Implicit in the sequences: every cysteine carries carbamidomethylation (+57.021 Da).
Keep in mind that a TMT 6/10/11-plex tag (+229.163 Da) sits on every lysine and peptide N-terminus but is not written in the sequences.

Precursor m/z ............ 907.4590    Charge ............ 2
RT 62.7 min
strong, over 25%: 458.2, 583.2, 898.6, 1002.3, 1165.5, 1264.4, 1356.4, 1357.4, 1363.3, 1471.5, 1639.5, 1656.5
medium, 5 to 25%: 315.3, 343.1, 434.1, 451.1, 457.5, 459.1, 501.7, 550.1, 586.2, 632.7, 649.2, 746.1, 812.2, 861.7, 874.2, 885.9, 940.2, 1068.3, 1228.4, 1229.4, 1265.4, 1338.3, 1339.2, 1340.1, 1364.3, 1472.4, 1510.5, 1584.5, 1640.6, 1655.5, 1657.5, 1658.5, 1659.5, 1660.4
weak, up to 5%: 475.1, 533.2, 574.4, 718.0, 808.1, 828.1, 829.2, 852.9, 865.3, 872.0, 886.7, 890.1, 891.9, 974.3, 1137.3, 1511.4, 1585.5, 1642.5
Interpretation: LDQCQQYVVFER
Estimated probability: 99%
Lower-ranked matches: none close
Elemental formula: C77[13C]4H125N20[15N]O24S
Calculated mass: 1812.9032 Da
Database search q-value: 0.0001
Measured neutral mass: 1812.903 Da
Peaks accounted for: 458.2 (b2), 1356.4 (y10), 898.6 (p-H2O++), 1471.5 (y11), 1357.4 (y10 M+1), 1264.4 (b8), 1002.3 (b6), 1363.3 (b9), 1165.5 (b7), 1639.5 (b11), 550.1 (y4), 1228.4 (y9), 1364.3 (b9 M+1), 586.2 (b3), 812.2 (y6), 874.2 (b5), 343.1 (b1), 451.1 (y3), 1472.4 (y11 M+1), 1640.6 (b11 M+1), 746.1 (b4), 1068.3 (y8), 649.2 (y5), 940.2 (y7), 1510.5 (b10), 1265.4 (b8 M+1), 434.1 (y3-NH3), 459.1 (b2 M+1), 1229.4 (y9 M+1), 533.2 (y4-NH3), 1137.3 (a7), 1511.4 (b10 M+1), 974.3 (a6)

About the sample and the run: organism=Mus musculus. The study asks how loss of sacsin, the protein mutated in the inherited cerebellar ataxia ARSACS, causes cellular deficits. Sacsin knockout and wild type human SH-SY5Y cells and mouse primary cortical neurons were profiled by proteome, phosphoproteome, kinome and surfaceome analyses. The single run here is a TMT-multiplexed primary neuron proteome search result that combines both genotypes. Digest: trypsin. The data were collected using CID fragmentation. Fragments were measured at unit resolution, so match them within 0.5 m/z.